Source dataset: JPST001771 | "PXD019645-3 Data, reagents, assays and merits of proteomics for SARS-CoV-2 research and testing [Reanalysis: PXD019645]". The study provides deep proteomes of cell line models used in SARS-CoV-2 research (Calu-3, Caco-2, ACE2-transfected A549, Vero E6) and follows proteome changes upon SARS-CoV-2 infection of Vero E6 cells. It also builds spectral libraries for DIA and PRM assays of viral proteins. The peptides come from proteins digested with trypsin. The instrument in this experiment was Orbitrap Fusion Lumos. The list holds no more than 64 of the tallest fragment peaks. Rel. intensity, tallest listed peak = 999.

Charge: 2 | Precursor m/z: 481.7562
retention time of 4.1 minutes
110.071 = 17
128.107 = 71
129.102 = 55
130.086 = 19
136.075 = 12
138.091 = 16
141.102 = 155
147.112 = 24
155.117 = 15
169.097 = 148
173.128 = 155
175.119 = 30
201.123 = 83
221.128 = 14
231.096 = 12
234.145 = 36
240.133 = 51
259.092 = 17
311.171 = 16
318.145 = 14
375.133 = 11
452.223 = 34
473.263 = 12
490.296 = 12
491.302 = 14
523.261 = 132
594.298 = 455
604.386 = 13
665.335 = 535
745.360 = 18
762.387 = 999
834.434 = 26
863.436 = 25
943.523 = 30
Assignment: VTPAAANYR
Match probability: 99%
Error: -0.3 ppm; Intensity explained: 87%; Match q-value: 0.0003; Neutral mass: 961.498 Da; Residues whose order the peaks leave open: N7-Y8
Peaks accounted for: 175.119 = y1+, 452.223 = y3+, 523.261 = y4+, 594.298 = y5+, 665.335 = y6+, 762.387 = y7+, 863.436 = y8+, 201.123 = b2+, 745.360 = y7-NH3+, 173.128 = a2+, 141.102 = internal PA-CO, 169.097 = internal PA, 240.133 = internal PAA, 311.171 = internal PAAA, 136.075 = immonium Y